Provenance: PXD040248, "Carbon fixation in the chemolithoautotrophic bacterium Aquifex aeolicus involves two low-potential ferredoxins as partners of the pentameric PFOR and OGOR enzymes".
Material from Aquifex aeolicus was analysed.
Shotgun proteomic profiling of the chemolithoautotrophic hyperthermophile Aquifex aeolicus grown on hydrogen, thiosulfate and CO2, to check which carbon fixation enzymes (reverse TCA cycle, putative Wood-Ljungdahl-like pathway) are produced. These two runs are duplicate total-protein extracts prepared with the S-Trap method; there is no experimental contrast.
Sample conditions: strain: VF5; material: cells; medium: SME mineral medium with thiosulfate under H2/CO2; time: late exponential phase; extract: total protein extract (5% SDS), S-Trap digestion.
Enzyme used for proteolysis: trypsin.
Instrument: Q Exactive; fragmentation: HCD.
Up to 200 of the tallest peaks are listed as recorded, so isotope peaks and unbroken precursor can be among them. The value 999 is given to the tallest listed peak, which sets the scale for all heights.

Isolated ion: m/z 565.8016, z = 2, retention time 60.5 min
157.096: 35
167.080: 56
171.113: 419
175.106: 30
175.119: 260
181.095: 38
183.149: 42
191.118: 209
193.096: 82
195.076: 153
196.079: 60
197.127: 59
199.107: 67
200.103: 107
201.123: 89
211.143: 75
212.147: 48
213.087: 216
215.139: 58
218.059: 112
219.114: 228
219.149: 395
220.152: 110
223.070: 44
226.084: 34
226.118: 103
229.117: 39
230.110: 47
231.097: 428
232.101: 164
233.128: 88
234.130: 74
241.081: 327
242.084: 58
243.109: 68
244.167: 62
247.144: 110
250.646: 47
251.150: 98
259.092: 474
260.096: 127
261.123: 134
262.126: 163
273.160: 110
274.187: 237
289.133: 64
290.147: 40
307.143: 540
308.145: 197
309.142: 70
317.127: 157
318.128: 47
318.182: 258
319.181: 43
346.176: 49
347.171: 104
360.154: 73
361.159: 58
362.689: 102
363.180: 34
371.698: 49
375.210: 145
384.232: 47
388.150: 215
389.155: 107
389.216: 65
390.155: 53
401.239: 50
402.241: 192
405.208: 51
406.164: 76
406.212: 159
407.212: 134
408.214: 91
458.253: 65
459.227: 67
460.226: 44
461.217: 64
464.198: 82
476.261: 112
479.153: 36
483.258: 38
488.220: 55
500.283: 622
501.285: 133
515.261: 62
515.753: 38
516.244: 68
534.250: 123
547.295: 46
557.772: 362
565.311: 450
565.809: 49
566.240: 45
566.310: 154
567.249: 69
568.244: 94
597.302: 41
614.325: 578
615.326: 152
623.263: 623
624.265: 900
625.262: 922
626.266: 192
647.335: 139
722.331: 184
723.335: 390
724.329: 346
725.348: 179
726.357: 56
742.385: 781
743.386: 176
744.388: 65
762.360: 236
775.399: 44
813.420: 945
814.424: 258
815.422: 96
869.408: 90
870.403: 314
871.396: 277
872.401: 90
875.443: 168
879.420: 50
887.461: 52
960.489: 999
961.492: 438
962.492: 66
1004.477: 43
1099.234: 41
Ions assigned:
y1 +R: 175.119
y2 +V: 274.187
y4 +PE: 500.283
y5 +N: 614.325
y6 +Q: 742.385
y6^2: 371.698
y7 +A: 813.420
y8 +F: 960.489
b2 +AV: 171.113
b3 +F: 318.182
b4 +A: 389.216
y4-17: 483.258
y5-17: 597.302
y6-18^2: 362.689
y6-17^2: 363.180
int. FAQ: 347.171
int. FAQN: 461.217
y4 iso1: 501.285
y5 iso1: 615.326
y6 iso1: 743.386
y6 iso2: 744.388
y7 iso1: 814.424
y7 iso2: 815.422
y8 iso1: 961.492
y8 iso2: 962.492
First choice: AVFAQNPEVR [0.99]
Modified residues: none
Formula: C50H79N15O15
Calculated mass: 1129.5880 Da
Explained intensity: 32%
Backbone bonds with an ion: 7 of 9
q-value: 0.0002
From protein: 5-methyltetrahydropteroyltriglutamate--homocysteine methyltransferase (metE, O67606)
Position in protein: 387-396
Taxon: Aquifex aeolicus
Order taken from the database: A1-V2, P7-E8